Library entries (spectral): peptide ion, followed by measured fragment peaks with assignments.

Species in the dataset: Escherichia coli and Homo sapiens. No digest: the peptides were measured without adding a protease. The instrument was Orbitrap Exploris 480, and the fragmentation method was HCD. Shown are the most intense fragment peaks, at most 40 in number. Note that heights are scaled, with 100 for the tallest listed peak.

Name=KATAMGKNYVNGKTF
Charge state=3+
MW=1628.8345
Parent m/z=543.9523
│ Mass │ I(rel) │ label │
│ 110.071 │ 24.0 │  │
│ 120.081 │ 18.3 │ immonium F │
│ 129.102 │ 100.0 │  │
│ 136.076 │ 13.4 │ immonium Y │
│ 155.118 │ 4.5 │  │
│ 156.076 │ 4.2 │  │
│ 166.086 │ 10.8 │ y1 │
│ 173.092 │ 5.2 │  │
│ 183.113 │ 4.9 │ b2-NH3 │
│ 186.124 │ 12.2 │  │
│ 200.140 │ 4.3 │ b2 │
│ 201.123 │ 9.5 │  │
│ 215.139 │ 4.6 │  │
│ 226.119 │ 6.1 │  │
│ 229.119 │ 4.7 │  │
│ 229.155 │ 9.6 │  │
│ 267.137 │ 5.1 │ y2 │
│ 297.156 │ 7.8 │  │
│ 315.167 │ 7.0 │  │
│ 412.693 │ 4.9 │  │
│ 491.302 │ 7.6 │  │
│ 500.291 │ 5.3 │  │
│ 503.272 │ 4.5 │ b5 │
│ 519.297 │ 8.2 │  │
│ 519.547 │ 8.7 │  │
│ 525.304 │ 12.8 │  │
│ 541.310 │ 6.2 │  │
│ 566.289 │ 5.2 │ y5 │
│ 621.345 │ 6.2 │  │
│ 648.327 │ 6.0 │ y6-NH3 │
│ 656.860 │ 6.4 │  │
│ 665.362 │ 5.8 │ y6 │
│ 668.376 │ 7.2 │  │
│ 688.380 │ 4.2 │ b7 │
│ 701.856 │ 10.7 │  │
│ 713.405 │ 5.6 │  │
│ 726.367 │ 6.1 │  │
│ 738.380 │ 6.5 │  │
│ 760.931 │ 8.6 │  │
│ 866.471 │ 4.3 │  │
Probability correct: 99%

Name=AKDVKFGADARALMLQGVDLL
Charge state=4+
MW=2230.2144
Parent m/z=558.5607
│ Mass │ I(rel) │ label │
│ 110.072 │ 6.4 │  │
│ 120.081 │ 100.0 │ immonium F │
│ 129.102 │ 43.1 │ int. GV-CO │
│ 132.102 │ 34.6 │ y1 │
│ 136.076 │ 16.5 │  │
│ 145.097 │ 7.7 │  │
│ 146.060 │ 8.9 │  │
│ 157.097 │ 9.7 │ int. GV │
│ 159.092 │ 23.4 │  │
│ 167.019 │ 11.4 │  │
│ 173.092 │ 7.6 │  │
│ 188.071 │ 99.1 │  │
│ 200.140 │ 7.3 │ b2 │
│ 201.123 │ 26.2 │ int. DL-CO │
│ 205.097 │ 39.7 │ int. FG │
│ 229.119 │ 10.8 │ int. DL │
│ 245.185 │ 8.7 │ y2 │
│ 272.124 │ 9.4 │ int. GVD │
│ 330.202 │ 6.6 │  │
│ 352.165 │ 12.2 │  │
│ 414.237 │ 6.3 │ b4 │
│ 572.984 │ 7.2 │  │
│ 591.655 │ 6.7 │ b17+++ │
│ 672.374 │ 13.5 │ b13++ │
│ 737.896 │ 39.5 │ b14++ │
│ 762.382 │ 8.4 │  │
│ 780.443 │ 8.2 │  │
│ 794.437 │ 43.2 │ b15++ │
│ 799.410 │ 8.7 │  │
│ 802.943 │ 7.4 │  │
│ 811.917 │ 17.6 │  │
│ 835.915 │ 8.9 │  │
│ 858.471 │ 17.4 │ b16++ │
│ 878.471 │ 7.5 │ b17-NH3++ │
│ 885.453 │ 34.3 │  │
│ 886.977 │ 32.3 │ b17++ │
│ 932.482 │ 7.0 │ b9 │
│ 933.482 │ 7.1 │ b9 isotope │
│ 941.998 │ 9.1 │  │
│ 994.024 │ 16.3 │ b19++ │
Probability correct: 99%

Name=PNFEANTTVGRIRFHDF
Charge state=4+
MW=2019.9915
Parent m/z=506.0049
│ Mass │ I(rel) │ label │
│ 110.071 │ 33.8 │ immonium H │
│ 118.087 │ 9.5 │  │
│ 120.081 │ 100.0 │ immonium F │
│ 129.102 │ 79.3 │ int. VG-CO │
│ 132.102 │ 16.7 │  │
│ 136.076 │ 50.1 │  │
│ 151.062 │ 9.4 │  │
│ 157.097 │ 14.3 │ int. VG │
│ 166.086 │ 20.3 │ y1 │
│ 167.081 │ 14.0 │  │
│ 171.113 │ 11.2 │  │
│ 212.103 │ 30.5 │ b2 │
│ 234.124 │ 18.2 │  │
│ 249.125 │ 11.2 │  │
│ 270.181 │ 15.8 │  │
│ 359.172 │ 14.2 │ b3 │
│ 488.213 │ 12.1 │ b4 │
│ 559.243 │ 9.5 │ b5 │
│ 573.816 │ 23.6 │ y9++ │
│ 587.747 │ 20.8 │  │
│ 592.317 │ 9.4 │  │
│ 624.332 │ 34.7 │ y10++ │
│ 625.327 │ 9.8 │  │
│ 632.858 │ 18.2 │  │
│ 633.858 │ 20.6 │  │
│ 674.862 │ 25.0 │ y11++ │
│ 694.290 │ 11.6 │  │
│ 723.369 │ 10.2 │ y12-NH3++ │
│ 731.879 │ 21.3 │ y12++ │
│ 737.904 │ 22.4 │  │
│ 752.440 │ 9.5 │  │
│ 758.387 │ 9.5 │ y13-H2O++ │
│ 758.889 │ 23.9 │ y13-NH3++ │
│ 767.402 │ 37.8 │ y13++ │
│ 795.419 │ 16.4 │  │
│ 809.417 │ 22.6 │  │
│ 822.914 │ 14.4 │ y14-H2O++ │
│ 823.415 │ 20.3 │ y14-NH3++ │
│ 831.922 │ 26.5 │ y14++ │
│ 851.962 │ 11.4 │  │
Probability correct: 99%